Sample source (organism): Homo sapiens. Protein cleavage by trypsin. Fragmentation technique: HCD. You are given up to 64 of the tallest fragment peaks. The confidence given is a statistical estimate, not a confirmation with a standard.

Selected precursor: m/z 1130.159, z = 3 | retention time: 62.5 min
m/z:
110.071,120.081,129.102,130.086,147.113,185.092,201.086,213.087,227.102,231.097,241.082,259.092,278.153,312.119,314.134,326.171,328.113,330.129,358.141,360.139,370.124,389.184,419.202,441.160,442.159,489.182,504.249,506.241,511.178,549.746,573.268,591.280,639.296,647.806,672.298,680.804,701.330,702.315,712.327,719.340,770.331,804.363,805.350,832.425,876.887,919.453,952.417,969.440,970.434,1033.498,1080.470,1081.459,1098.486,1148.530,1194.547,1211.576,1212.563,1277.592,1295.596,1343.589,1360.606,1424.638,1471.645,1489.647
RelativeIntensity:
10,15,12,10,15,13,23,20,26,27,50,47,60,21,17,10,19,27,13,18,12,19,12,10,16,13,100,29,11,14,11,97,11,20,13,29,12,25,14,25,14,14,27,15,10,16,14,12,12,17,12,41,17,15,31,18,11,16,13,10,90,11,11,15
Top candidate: QGIHSPSDFELTEEEAEEPDDNSLQSPEMK
Certainty: strong
Modified residues: none | Formula: C141H214N36O59S | Theoretical neutral mass: 3387.4573 Da | Cleavages seen: 14 of 29 | Species: Homo sapiens | Neutral mass: 3387.455 Da
Matched peaks: imm H = 110.07, imm F = 120.08, y_1-H2O = 129.10, y_1-NH3 = 130.09, y_1 = 147.11, int(SP) = 185.09, int(EA) = 201.09, int(PD) = 213.09, int(EP) = 227.10, int(TE) = 231.10, int(EE-H2O) = 241.08, int(EE) = 259.09, y_2 = 278.15, int(EEA-H2O) = 312.12, int(SPE) = 314.13, int(PDD) = 328.11, int(EEA) = 330.13, int(PEM) = 358.14, int(TEE) = 360.14, y_3-H2O = 389.18, b_4-NH3 = 419.20, int(PDDN) = 442.16, int(TEEE) = 489.18, y_4 = 504.25, b_5-NH3 = 506.24, b_10 2+ = 549.75, y_5-H2O = 573.27, y_5 = 591.28, b_12-H2O 2+ = 647.81, y_12-NH3 2+ = 672.30, y_12 2+ = 680.80, y_6-H2O = 701.33, y_6-NH3 = 702.32, b_13-H2O 2+ = 712.33, y_6 = 719.34, b_8-H2O = 804.36, b_8-NH3 = 805.35, y_7 = 832.43, b_16-H2O 2+ = 876.89, y_8 = 919.45, b_9-NH3 = 952.42, b_9 = 969.44, b_9 iso1 = 970.43, y_9 = 1033.50, b_10-H2O = 1080.47, b_10-NH3 = 1081.46, b_10 = 1098.49, y_10 = 1148.53, b_11-NH3 = 1194.55, b_11 = 1211.58, b_12-NH3 = 1295.60, y_12-NH3 = 1343.59, y_12 = 1360.61, b_13-NH3 = 1424.64, y_13-H2O = 1471.65, y_13 = 1489.65